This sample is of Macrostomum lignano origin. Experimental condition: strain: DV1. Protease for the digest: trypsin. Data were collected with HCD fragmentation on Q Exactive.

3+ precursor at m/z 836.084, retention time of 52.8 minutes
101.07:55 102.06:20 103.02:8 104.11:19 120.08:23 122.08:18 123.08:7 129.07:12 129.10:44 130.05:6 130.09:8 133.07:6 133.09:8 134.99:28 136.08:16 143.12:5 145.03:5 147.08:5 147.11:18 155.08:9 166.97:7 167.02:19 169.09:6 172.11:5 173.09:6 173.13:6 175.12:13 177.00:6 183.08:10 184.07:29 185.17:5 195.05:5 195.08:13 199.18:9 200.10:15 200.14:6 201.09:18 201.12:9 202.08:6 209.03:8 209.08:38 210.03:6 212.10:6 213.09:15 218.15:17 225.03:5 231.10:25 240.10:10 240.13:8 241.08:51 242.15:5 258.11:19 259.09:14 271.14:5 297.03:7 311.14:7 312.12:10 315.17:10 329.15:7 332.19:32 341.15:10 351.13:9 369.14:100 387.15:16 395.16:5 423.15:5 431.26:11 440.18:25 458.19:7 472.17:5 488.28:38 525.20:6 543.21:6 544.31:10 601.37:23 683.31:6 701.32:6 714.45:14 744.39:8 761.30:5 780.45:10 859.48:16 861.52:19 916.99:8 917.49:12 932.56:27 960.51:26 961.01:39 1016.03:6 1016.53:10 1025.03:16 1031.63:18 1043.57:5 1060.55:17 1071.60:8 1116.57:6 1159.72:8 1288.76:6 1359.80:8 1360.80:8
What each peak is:
- 101.07: immonium Q
- 102.06: a1
- 120.08: immonium F
- 129.10: y1-H2O
- 130.09: y1-NH3
- 147.11: y1
- 155.08: int. TA-H2O
- 172.11: int. QA-CO
- 173.09: int. TA
- 183.08: int. AE-H2O
- 200.10: int. QA
- 200.14: y2-H2O
- 201.09: int. AE
- 201.12: y2-NH3
- 218.15: y2
- 231.10: a2
- 240.10: int. EQ-H2O
- 241.08: b2-H2O
- 258.11: int. EQ
- 259.09: b2
- 271.14: int. GVN
- 311.14: int. EQA-H2O
- 315.17: y3-NH3
- 329.15: int. EQA
- 332.19: y3
- 369.14: b3-H2O
- 387.15: b3
- 431.26: y4
- 440.18: b4-H2O
- 458.19: b4
- 488.28: y5
- 601.37: y6
- 714.45: y7
- 780.45: y15 2+
- 859.48: y17 2+
- 861.52: y8
- 916.99: y18 2+
- 917.49: y18 2+ isotope
- 932.56: y9
- 960.51: y19 2+
- 961.01: y19 2+ isotope
- 1016.03: y20-H2O 2+
- 1016.53: y20-H2O 2+ isotope
- 1025.03: y20 2+
- 1031.63: y10
- 1060.55: y21 2+
- 1159.72: y11
- 1288.76: y12
- 1359.80: y13
- 1360.80: y13 isotope
Candidates:
#1 EEQAESDGTAEAEKVAFLLGVNAK: very strong, 99%
Mods: none
Elemental formula: C107H172N28O41
Calculated monoisotopic mass: 2505.2235 Da
Share of listed intensity explained: 66%
Precursor neutral mass: 2505.230 Da